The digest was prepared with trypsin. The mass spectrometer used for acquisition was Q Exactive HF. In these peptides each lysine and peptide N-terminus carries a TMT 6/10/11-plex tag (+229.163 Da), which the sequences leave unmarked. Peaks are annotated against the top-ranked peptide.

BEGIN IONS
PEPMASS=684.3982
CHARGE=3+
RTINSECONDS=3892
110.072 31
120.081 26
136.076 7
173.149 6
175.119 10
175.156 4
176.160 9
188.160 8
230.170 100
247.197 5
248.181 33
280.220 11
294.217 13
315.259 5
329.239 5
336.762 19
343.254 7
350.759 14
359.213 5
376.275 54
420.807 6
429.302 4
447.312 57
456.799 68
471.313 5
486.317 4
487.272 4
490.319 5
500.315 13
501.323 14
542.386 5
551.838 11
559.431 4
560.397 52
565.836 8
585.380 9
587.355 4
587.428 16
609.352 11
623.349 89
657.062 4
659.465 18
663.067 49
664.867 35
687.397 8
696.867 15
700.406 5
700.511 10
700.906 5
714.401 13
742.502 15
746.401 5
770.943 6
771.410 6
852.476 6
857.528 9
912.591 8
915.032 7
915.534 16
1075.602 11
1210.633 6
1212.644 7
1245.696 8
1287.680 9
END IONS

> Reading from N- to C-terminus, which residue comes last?
Lysine (K)

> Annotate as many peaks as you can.
y1 (376.275); y2 (447.312); y3 (560.397); y4 (659.465); b1 (587.428); b1++ (294.217); b2 (700.511); b2++ (350.759); b4 (912.591); b4++ (456.799); b5++ (500.315); b6++ (565.836); b7 (1245.696); b7++ (623.349); b8++ (696.867); b9++ (746.401); y2-H2O (429.302); y3-H2O (542.386); y5-CH4SO (742.502); y6-CH4SO (857.528); y8-CH4SO (1075.602); y10-CH4SO (1287.680); a1 (559.431); prec-CH4SO+++ (663.067); tag ion (230.170)

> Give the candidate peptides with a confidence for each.
  KLPDSMDM[+15.9949]VLAK (confidence 99%)

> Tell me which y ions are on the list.
y1, y2, y3 and y4.

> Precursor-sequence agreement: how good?
By calculation the m/z is 684.3998, which means an error of -2.3 ppm.

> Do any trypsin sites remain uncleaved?
Count: 1. Location: after K1.

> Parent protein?
Nebulin (NEB, F6U1P4), residues 2211 to 2222.